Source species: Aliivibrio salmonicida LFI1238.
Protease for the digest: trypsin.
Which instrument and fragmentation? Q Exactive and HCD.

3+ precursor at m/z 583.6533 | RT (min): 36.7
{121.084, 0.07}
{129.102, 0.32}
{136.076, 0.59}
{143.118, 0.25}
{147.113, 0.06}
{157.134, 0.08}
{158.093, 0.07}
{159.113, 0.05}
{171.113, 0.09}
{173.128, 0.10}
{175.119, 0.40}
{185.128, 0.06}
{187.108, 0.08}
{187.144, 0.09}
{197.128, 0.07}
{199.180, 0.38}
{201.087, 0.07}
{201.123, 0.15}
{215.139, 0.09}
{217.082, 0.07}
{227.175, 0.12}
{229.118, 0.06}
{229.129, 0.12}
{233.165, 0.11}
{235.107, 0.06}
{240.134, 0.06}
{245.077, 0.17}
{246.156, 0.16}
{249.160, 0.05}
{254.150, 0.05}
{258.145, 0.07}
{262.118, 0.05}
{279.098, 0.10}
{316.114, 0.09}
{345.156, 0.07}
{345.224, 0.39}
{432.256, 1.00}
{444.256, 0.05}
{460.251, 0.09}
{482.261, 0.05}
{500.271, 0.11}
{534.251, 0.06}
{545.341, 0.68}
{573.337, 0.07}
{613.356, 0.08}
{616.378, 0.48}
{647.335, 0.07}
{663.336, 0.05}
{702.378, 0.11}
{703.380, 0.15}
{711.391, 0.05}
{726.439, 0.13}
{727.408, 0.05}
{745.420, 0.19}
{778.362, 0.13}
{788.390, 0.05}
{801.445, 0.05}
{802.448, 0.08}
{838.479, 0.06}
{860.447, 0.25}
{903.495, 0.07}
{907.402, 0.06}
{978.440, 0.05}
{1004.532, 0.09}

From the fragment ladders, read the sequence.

With m/z 583.6533 and charge 3+, the precursor has a neutral mass of 1747.938 Da.

In the y series, reading runs from the C-terminus and begins at water plus a proton (19.018):
y1 175.119: +156.101 = R
y2 246.156: +71.037 = A
y3 345.224: +99.068 = V
y4 432.256: +87.032 = S
y5 545.341: +113.085 = L/I
y6 616.378: +71.037 = A
y7 745.420: +129.042 = E
y8 860.447: +115.027 = D
From the end of the y ladder to the whole peptide (MH+): 888.50 = a gap (residues unknown)

b ions, from the N-terminus, starting at a proton (1.007):
b2 227.175: +226.168 = tentatively L/I + L/I
b? 613.356: +386.181 = a gap (residues unknown)
b? 726.439: +113.083 = L/I
b? 1004.532: +278.093 = a gap that may be D + Y, or F + M, or M + M(+15.99) (this step gives no order)

From b 726.439, y 860.447 and the neutral mass: 163.07 = Y

These steps get as far as {226.168}{386.181}LYDEALSVAR, leaving the gaps open. I and L are not distinguished.

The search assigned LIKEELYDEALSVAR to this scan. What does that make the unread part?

The gap of 226.168 is LI, calculated 226.168.
The gap of 386.181 is KEE, calculated 386.180.
Its calculated mass is 1747.936 Da, and the precursor gives 1747.938.

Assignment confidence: 0.99
Annotated peaks: 175.12: y1 | 246.16: y2 | 345.22: y3 | 432.26: y4 | 545.34: y5 | 616.38: y6 | 745.42: y7 | 860.45: y8 | 227.18: b2 | 613.36: b5 | 726.44: b6 | 1004.53: b8 | 158.09: y1-NH3 | 229.13: y2-NH3 | 727.41: y7-H2O | 199.18: a2 | 143.12: internal VA-CO | 157.13: internal AL-CO | 159.11: internal SV-CO | 171.11: internal VA | 173.13: internal LS-CO | 185.13: internal AL | 187.11: internal SV | 201.09: internal EA | 201.12: internal LS | 217.08: internal DE-CO | 240.13: internal KE-H2O | 245.08: internal DE | 258.15: internal KE | 279.10: internal YD | 316.11: internal DEA | 500.27: internal IKEE | 136.08: immonium Y